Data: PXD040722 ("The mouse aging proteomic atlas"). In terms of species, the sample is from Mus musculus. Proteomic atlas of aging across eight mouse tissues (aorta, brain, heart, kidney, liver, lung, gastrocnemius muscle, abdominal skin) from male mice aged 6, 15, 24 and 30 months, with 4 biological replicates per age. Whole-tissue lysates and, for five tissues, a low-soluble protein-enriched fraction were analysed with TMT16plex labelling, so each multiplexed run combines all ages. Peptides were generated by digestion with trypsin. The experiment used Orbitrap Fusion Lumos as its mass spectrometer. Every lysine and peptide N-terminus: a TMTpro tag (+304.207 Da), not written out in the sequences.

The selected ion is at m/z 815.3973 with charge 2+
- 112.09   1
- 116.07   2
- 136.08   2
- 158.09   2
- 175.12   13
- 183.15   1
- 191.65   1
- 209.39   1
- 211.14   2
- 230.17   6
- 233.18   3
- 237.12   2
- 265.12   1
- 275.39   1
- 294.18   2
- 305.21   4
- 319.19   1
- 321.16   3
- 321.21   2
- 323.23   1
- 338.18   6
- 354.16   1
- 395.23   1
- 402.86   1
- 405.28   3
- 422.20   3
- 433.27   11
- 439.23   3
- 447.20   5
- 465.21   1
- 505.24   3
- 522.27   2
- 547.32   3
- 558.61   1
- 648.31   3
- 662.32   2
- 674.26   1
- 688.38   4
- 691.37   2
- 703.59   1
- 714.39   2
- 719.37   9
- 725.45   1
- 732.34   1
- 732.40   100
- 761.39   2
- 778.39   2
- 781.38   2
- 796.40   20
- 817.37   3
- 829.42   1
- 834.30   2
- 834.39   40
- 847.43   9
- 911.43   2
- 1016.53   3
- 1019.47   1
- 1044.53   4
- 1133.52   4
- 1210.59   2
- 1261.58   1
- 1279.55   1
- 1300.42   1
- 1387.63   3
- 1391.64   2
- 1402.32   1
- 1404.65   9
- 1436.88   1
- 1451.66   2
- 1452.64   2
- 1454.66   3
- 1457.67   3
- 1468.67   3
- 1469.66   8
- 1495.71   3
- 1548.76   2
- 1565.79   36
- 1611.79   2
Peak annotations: 175.12 -> y(1) +R; 338.18 -> y(2) +Y; 439.23 -> y(3) +T; 796.40 -> y(6) +PLM[+15.9949]; 911.43 -> y(7) +D; 433.27 -> b(1) +Q; 547.32 -> b(2) +N; 719.37 -> b(4) +GD; 834.39 -> b(5) +D; 1044.53 -> b(7) +PL; 158.09 -> y(1)-NH3; 321.16 -> y(2)-NH3; 422.20 -> y(3)-NH3; 522.27 -> y(4)-CH4SO; 732.40 -> y(6)-CH4SO; 778.39 -> y(6)-H2O; 847.43 -> y(7)-CH4SO; 1019.47 -> y(9)-CH4SO; 1133.52 -> y(10)-CH4SO; 817.37 -> b(5)-NH3; 405.28 -> a(1); 691.37 -> a(4); 1016.53 -> a(7); 112.09 -> Imm-R-NH3; 136.08 -> Imm-Y; 305.21 -> intact tag
Top candidate: QNGDDPLM[+15.9949]TYR
Certainty: 0.99
Competing matches: nothing close
Mods: oxidation on M8 | Chemical formula: C62[13C]7H109N17[15N]2O24S | Explained intensity: 63% | Protein: Prelamin-A/C (Lmna, P48678) | Residues: 472-482 | Species: Mus musculus | Measured neutral mass: 1628.780 Da | Stretches of unproven order: G3-D4, P6-L7